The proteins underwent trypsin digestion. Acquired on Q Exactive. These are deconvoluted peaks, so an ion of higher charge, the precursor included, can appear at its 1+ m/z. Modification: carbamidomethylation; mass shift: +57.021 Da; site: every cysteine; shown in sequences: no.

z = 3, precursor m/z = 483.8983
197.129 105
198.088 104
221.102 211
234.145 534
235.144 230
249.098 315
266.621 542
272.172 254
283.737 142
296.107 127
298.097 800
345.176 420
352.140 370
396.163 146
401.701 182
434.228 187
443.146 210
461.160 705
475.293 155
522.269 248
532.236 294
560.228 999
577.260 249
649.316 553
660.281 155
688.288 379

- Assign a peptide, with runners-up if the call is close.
  HCYVQLGASAESK
Chance of being right: 99%

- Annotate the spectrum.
  m/z 234.15: y2
m/z 434.23: y4
m/z 649.32: y7
m/z 298.10: b2
m/z 461.16: b3
m/z 560.23: b4
m/z 688.29: b5
m/z 345.18: y3-H2O
m/z 443.15: b3-H2O
m/z 532.24: a4

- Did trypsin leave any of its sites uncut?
  None were missed.